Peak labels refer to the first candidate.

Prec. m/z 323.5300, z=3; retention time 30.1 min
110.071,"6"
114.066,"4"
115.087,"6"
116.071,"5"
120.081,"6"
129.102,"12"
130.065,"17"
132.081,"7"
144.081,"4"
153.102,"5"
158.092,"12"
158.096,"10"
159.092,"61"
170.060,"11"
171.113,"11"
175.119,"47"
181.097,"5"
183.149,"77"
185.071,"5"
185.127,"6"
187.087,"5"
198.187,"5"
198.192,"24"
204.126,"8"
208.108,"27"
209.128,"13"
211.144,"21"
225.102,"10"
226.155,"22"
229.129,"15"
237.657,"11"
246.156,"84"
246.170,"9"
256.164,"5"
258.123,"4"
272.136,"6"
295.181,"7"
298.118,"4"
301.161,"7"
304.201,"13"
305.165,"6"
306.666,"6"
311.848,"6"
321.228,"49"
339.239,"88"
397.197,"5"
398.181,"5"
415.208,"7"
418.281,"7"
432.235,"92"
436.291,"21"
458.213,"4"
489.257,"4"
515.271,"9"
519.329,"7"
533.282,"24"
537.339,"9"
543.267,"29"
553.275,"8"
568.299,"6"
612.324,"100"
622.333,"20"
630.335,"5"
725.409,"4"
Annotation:
y1 +R	175.119
y2 +A	246.156
y3 +W	432.235
y4 +T	533.282
y5 +P	630.335
b2 +KP	226.155
b3 +I	339.239
b4 +P	436.291
b5 +T	537.339
y1-NH3	158.092
y2-NH3	229.129
y3-NH3	415.208
y3-NH3(2+)	208.108
y4-H2O	515.271
y5-H2O	612.324
y5-H2O(2+)	306.666
y6-H2O	725.409
b2-NH3	209.128
b3-H2O	321.228
b4-H2O	418.281
b5-H2O	519.329
internal PI-CO	183.149
internal PI	211.144
internal WA	258.123
immonium W	159.092
Sequence: KPIPTWAR
Confidence: strong, 90%
Not ruled out: n/a
Modified residues: none; Formula: C46H73N13O10; Calculated monoisotopic mass: 967.5603 Da; Precursor mass error: +8.1 ppm; Intensity explained: 71%; Protein's organism: Homo sapiens

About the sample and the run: In terms of species, the sample is from Homo sapiens. The sample: strain: HEK293; material: cells; method: SILAC labelling; fraction: 03. Proteins were subjected to digestion with trypsin. The peptide ions were fragmented by HCD.